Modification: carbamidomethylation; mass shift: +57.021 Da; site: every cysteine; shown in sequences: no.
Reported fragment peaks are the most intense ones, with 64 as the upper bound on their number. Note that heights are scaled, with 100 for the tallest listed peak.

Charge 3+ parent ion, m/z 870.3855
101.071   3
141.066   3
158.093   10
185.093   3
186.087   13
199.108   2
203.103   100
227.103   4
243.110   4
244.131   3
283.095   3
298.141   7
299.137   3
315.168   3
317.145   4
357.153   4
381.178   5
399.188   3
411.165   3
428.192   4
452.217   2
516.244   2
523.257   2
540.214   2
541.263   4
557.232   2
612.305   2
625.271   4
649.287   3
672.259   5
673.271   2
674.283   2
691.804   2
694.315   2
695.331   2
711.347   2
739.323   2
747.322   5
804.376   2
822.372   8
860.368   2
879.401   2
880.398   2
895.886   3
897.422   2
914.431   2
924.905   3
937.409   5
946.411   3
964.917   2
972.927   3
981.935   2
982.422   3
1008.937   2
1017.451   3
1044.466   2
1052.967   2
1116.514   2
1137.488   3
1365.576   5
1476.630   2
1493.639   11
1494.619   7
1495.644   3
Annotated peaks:
- 203.103: y2
- 317.145: y3
- 1116.514: y12
- 186.087: b2
- 243.110: b3
- 357.153: b4
- 428.192: b5
- 557.232: b6
- 672.259: b7
- 1365.576: b13
- 1493.639: b14
- 747.322: b14++
- 860.368: b16++
- 895.886: b17++
- 946.411: b18++
- 981.935: b19++
- 1017.451: b20++
- 1052.967: b21++
- 185.093: y2-H2O
- 299.137: y3-H2O
- 411.165: b5-NH3
- 540.214: b6-NH3
- 674.283: b13-H2O++
- 937.409: b18-H2O++
- 972.927: b19-H2O++
- 1008.937: b20-NH3++
- 1044.466: b21-NH3++
- 158.093: a2
- 199.108: PE-CO internal
- 227.103: PE internal
- 244.131: ATA internal
- 298.141: PEA internal
- 315.168: ATAA internal
- 399.188: PEAT internal
- 541.263: PEATAA internal
- 694.315: PHTETQ internal
- 101.071: imm Q
Plausible peptides:
  NAGNAEDPHTETQQPEATAAATSNPS [near certain, 99%]
Modified residues: none | Molecular formula: C104H161N33O46 | Bonds covered: 16 of 25 | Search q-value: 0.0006 | Species: Homo sapiens | Precursor neutral mass: 2608.135 Da | Peptide ends: one end was not made by the enzyme

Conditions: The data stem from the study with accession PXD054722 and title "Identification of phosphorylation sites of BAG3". The sample material stems from Homo sapiens. Sample details: strain: HEK293; material: cells; genotype: BAG3-FLAG + CaMKIIδ(D-S)-Myc overexpression; extract: anti-FLAG immunoprecipitate, BAG3 gel band, trypsin digest. Protein digestion was performed with trypsin. Fragmentation by HCD; spectra measured on Q Exactive.